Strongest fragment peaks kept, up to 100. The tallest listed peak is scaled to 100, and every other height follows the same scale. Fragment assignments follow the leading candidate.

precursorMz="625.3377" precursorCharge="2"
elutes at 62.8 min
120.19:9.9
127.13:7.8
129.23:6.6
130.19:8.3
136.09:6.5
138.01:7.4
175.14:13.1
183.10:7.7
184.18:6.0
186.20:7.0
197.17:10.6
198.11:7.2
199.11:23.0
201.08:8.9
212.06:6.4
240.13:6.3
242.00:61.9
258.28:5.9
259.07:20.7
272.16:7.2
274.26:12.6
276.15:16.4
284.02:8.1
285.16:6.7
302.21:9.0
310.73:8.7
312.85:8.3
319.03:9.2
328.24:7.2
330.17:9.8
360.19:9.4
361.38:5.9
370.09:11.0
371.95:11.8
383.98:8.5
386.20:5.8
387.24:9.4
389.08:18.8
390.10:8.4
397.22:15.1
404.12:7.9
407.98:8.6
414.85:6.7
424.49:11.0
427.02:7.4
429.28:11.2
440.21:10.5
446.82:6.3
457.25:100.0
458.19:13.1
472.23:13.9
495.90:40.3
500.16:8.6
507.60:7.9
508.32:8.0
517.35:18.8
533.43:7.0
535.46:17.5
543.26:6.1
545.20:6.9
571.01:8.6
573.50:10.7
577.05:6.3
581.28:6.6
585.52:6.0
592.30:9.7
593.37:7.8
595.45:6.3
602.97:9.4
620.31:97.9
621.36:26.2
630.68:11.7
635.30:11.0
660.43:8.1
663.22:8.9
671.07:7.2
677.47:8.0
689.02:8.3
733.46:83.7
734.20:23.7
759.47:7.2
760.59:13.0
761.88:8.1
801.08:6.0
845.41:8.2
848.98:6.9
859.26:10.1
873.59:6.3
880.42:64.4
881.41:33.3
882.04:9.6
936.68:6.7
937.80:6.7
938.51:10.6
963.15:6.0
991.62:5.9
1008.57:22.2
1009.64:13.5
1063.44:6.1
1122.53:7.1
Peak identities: [(175.14, "y1"), (360.19, "y3"), (457.25, "y4"), (620.31, "y5"), (310.73, "y5^2"), (733.46, "y6"), (880.42, "y7"), (1008.57, "y8"), (129.23, "b2"), (242.00, "b3"), (370.09, "b4"), (517.35, "b5"), (272.16, "y2-17"), (440.21, "y4-17"), (991.62, "y8-17"), (120.19, "imm. F"), (136.09, "imm. Y"), (458.19, "y4 iso1"), (621.36, "y5 iso1"), (881.41, "y7 iso1"), (1009.64, "y8 iso1")]
First choice: GAIQFLYPANR [high]
Mods: none | Elemental formula: C58H88N16O15 | Bonds covered: 8 of 10 | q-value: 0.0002 | Protein's organism: Methylorubrum extorquens

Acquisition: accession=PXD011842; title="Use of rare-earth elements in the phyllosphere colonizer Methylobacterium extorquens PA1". Sample species: Methylorubrum extorquens PA1. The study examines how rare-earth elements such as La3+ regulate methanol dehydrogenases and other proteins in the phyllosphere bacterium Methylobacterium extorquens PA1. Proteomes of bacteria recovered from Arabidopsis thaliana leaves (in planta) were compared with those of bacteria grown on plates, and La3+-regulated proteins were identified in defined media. Sample conditions: strain: PA1; material: bacterial cells. The peptides come from proteins digested with trypsin. For these measurements the instrument was Orbitrap Fusion and fragmentation was done by HCD. Fragment tolerance: 0.5 m/z.